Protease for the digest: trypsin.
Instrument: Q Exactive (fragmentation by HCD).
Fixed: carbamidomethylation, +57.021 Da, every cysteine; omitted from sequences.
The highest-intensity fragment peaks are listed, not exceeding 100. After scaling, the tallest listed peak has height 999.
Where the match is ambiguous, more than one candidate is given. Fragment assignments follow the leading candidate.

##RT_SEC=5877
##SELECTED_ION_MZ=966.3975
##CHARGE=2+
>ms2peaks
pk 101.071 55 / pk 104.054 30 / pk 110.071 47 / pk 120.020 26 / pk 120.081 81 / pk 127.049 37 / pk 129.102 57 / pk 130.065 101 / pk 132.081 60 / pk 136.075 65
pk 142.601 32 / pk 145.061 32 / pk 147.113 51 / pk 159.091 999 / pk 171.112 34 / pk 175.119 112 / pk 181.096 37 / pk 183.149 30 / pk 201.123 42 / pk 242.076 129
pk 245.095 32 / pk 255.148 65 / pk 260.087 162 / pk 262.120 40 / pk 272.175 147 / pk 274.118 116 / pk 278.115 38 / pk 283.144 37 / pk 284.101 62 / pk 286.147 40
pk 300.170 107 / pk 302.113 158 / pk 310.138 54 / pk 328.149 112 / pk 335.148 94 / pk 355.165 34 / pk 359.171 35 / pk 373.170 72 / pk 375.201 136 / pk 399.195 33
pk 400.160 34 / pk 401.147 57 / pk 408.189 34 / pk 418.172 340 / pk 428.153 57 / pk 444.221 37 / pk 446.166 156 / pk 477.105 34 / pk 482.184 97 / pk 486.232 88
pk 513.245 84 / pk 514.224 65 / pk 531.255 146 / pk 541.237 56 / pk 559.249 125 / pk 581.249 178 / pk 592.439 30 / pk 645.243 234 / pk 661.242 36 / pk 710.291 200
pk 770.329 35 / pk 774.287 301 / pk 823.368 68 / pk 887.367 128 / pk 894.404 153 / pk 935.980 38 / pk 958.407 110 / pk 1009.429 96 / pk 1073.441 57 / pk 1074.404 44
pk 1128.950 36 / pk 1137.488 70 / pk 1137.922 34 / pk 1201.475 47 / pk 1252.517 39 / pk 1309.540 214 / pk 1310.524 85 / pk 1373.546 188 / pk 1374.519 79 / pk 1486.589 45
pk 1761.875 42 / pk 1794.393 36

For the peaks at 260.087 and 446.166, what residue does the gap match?
The separation is 186.079, consistent with tryptophan (W) at residue mass 186.079.

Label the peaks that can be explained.
y1 = 175.119 | y2 = 335.148 | y3 = 482.184 | y4 = 645.243 | y5 = 774.287 | y6 = 887.367 | y7 = 958.407 | y8 = 1073.441 | y11 = 1373.546 | b2 = 145.061 | b3 = 260.087 | b4 = 446.166 | b5 = 559.249 | y4-CH4SO = 581.249 | y5-CH4SO = 710.291 | y6-CH4SO = 823.368 | y7-CH4SO = 894.404 | y9-CH4SO = 1137.488 | y10-CH4SO = 1252.517 | y11-CH4SO = 1309.540 | b2-H2O = 127.049 | b3-H2O = 242.076 | b4-H2O = 428.153 | b5-H2O = 541.237 | a4 = 418.172 | a5 = 531.255 | internal LG = 171.112 | internal WL-CO = 272.175 | internal DW-CO = 274.118 | internal WL = 300.170 | internal DW = 302.113 | imm. Q = 101.071 | imm. M = 104.054 | imm. Y = 136.075 | imm. W = 159.091

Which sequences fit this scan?
GSDWLGDQDAIEYM(+15.99)CR, 0.99

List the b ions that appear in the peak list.
b2, b3, b4 and b5.

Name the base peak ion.
Assignment for m/z 159.091: imm. W, i.e. the immonium ion of tryptophan.